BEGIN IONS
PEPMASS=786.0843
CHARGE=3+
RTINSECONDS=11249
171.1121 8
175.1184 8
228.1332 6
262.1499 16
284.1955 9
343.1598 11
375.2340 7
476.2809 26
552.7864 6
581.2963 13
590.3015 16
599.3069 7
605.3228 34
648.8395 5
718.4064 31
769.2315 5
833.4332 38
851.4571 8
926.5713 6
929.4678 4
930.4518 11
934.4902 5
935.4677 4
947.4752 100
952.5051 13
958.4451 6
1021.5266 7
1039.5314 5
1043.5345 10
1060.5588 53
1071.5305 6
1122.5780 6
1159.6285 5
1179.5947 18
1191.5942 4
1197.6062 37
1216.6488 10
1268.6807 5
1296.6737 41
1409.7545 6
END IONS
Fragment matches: b(2)+ (171.1121), internal IN (228.1332), b(3)+ (284.1955), internal IND (343.1598), y(4)+ (476.2809), b(12)-H2O++ (590.3015), b(12)++ (599.3069), y(5)+ (605.3228), b(13)++ (648.8395), y(6)+ (718.4064), y(7)+ (833.4332), b(8)+ (851.4571), y(8)-H2O+ (929.4678), y(8)-NH3+ (930.4518), b(9)-H2O+ (934.4902), y(8)+ (947.4752), b(9)+ (952.5051), b(10)-H2O+ (1021.5266), b(10)+ (1039.5314), y(9)-NH3+ (1043.5345), y(9)+ (1060.5588), b(11)-H2O+ (1122.5780), y(10)+ (1159.6285), b(12)-H2O+ (1179.5947), b(12)+ (1197.6062), y(11)+ (1216.6488), a(13)+ (1268.6807), b(13)+ (1296.6737), b(14)+ (1409.7545)
Proposed peptide: AVILTHSETSTGVINDLETIS[Formyl]K, probability 55%; alternatively AVILTHSETSTGVINDLET[Formyl]ISK, probability 30%
The site of the modification is ambiguous.

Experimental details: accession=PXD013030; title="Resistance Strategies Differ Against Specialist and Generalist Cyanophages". The sample: organism: Synechococcus; treatment: cyanophage infection. The peptides result from digestion with trypsin. Acquired on Q Exactive with HCD.